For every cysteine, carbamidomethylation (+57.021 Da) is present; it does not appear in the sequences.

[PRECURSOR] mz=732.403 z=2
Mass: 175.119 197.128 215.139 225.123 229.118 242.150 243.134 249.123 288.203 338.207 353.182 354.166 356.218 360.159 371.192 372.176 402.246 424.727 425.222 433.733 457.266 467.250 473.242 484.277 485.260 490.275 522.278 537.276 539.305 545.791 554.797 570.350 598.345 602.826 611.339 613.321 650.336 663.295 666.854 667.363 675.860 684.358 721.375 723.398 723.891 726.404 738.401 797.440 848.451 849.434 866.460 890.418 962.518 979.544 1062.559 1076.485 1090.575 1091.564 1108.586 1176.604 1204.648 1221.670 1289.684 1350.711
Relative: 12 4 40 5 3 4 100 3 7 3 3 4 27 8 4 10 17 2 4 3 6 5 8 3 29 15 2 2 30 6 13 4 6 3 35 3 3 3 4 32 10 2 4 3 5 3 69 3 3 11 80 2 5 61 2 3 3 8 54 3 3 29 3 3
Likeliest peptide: LEIELQAQHNLR
Certainty: very strong
Other possibilities: none close
Elemental formula: C63H106N20O20
Calculated mass: 1462.7892 Da
Explained intensity: 95%
Bonds covered: 11 of 11
Precursor neutral mass: 1462.791 Da
Specificity: one end was not made by the enzyme
Order not shown by the fragments: none
Assignments:
175.119	y1
288.203	y2
402.246	y3
539.305	y4
667.363	y5
738.401	y6
866.460	y7
433.733	y7²⁺
979.544	y8
490.275	y8²⁺
1108.586	y9
554.797	y9²⁺
1221.670	y10
611.339	y10²⁺
1350.711	y11
675.860	y11²⁺
243.134	b2
356.218	b3
485.260	b4
598.345	b5
726.404	b6
797.440	b7
1062.559	b9
1176.604	b10
1289.684	b11
522.278	y4-NH3
650.336	y5-NH3
721.375	y6-NH3
849.434	y7-NH3
425.222	y7-NH3²⁺
962.518	y8-NH3
1090.575	y9-H2O
1091.564	y9-NH3
545.791	y9-H2O²⁺
1204.648	y10-NH3
602.826	y10-NH3²⁺
666.854	y11-H2O²⁺
225.123	b2-H2O
338.207	b3-H2O
467.250	b4-H2O
215.139	a2
457.266	a4
570.350	a5
723.398	prec-H2O²⁺
723.891	prec-NH3²⁺
242.150	int LQ
353.182	int ELQ-H2O
354.166	int EIE-H2O
371.192	int ELQ
372.176	int EIE
484.277	int IELQ

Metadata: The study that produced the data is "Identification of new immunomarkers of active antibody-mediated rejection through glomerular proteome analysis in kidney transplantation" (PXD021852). The sample was prepared from Homo sapiens. Glomeruli were laser-microdissected from formalin-fixed kidney allograft biopsies to characterise the glomerular proteome of active and chronic active antibody-mediated rejection compared with stable graft controls. Each biopsy was analysed in duplicate by label-free proteomics. Sample details: material: laser-microdissected glomeruli from FFPE kidney allograft biopsy. Proteins were cut into peptides with trypsin. Spectra were acquired on Orbitrap Fusion Lumos.